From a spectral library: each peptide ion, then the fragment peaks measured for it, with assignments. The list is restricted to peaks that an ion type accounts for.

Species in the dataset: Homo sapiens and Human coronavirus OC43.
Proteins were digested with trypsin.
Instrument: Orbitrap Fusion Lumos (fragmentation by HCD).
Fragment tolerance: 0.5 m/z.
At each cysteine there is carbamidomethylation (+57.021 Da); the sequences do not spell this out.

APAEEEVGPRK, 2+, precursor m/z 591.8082
m/z 582.94 intensidad 1000 <precursor-H2O++>
m/z 556.38 intensidad 956 <y5+>
m/z 1014.45 intensidad 332 <y9+>
m/z 141.07 intensidad 307 <a2+>
m/z 169.10 intensidad 244 <b2+>
m/z 943.36 intensidad 231 <y8+>
m/z 814.34 intensidad 220 <y7+>
m/z 457.37 intensidad 216 <y4+>
m/z 685.52 intensidad 214 <y6+>
m/z 129.09 intensidad 150 <y1-H2O+>
m/z 152.06 intensidad 142 <b2-NH3+>
m/z 147.10 intensidad 135 <y1+>
m/z 1015.49 intensidad 124 <y9+ isotope>
Assignment confidence: 99%

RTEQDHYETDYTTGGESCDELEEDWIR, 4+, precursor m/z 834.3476
m/z 847.34 intensidad 1000 <y6+>
m/z 718.35 intensidad 859 <y5+>
m/z 638.42 intensidad 739 <b10++>
m/z 589.22 intensidad 679 <y4+>
m/z 942.46 intensidad 678 <b16++ or y7-H2O+>
m/z 849.45 intensidad 591 <b14++>
m/z 770.30 intensidad 588 <b12++>
m/z 960.47 intensidad 588 <y7+>
m/z 719.63 intensidad 503 <b11++>
m/z 848.33 intensidad 496 <y6+ isotope>
m/z 1188.27 intensidad 486 <b20++>
m/z 175.08 intensidad 445 <y1+>
m/z 877.91 intensidad 436 <b15++>
m/z 474.35 intensidad 425 <y3+>
Assignment confidence: 99%